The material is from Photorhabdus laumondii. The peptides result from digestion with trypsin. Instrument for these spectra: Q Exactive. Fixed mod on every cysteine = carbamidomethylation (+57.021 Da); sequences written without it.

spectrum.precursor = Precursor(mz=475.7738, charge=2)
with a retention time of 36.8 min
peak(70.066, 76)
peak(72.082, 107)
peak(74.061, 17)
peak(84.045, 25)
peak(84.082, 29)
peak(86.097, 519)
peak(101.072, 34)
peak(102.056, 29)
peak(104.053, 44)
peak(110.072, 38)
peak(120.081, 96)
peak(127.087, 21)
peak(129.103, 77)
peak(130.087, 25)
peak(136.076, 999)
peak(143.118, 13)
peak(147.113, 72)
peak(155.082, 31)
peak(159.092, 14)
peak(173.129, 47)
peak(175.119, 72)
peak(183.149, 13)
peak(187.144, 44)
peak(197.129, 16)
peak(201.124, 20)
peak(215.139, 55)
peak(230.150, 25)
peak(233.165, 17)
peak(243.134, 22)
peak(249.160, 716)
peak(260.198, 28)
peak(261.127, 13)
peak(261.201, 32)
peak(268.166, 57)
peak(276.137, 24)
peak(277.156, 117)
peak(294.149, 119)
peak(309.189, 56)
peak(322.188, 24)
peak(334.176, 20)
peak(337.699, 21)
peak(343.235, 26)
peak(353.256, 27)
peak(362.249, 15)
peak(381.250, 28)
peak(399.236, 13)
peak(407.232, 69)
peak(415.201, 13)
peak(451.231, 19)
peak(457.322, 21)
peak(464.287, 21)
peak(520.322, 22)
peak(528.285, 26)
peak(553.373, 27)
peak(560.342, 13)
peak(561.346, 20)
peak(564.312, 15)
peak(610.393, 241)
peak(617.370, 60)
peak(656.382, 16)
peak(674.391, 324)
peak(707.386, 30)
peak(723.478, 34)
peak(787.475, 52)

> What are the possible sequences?
YLGPLLM(ox)K
Confidence: near certain, 99%
Close rivals: none found

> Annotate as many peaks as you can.
70.07 -> Imm-P; 84.08 -> Imm-K-NH3; 86.10 -> Imm-L/I; 104.05 -> Imm-M; 127.09 -> internal GP-CO; 129.10 -> y1-H2O; 130.09 -> y1-NH3; 136.08 -> Imm-Y; 147.11 -> y1; 155.08 -> internal GP; 230.15 -> y2-CH4SO; 249.16 -> a2; 261.13 -> internal LM(ox); 268.17 -> internal LGP; 276.14 -> y2-H2O; 277.16 -> b2; 294.15 -> y2; 309.19 -> y5^2; 334.18 -> b3; 337.70 -> y6^2; 343.24 -> y3-CH4SO; 381.25 -> internal LGPL; 407.23 -> y3; 520.32 -> y4; 553.37 -> y5-CH4SO; 610.39 -> y6-CH4SO; 617.37 -> y5; 674.39 -> y6; 723.48 -> y7-CH4SO; 787.48 -> y7

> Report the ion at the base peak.
m/z 136.076 is identified as Imm-Y, representing the immonium ion of tyrosine.

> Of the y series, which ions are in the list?
y1, y2, y3, y4, y5, y6 and y7.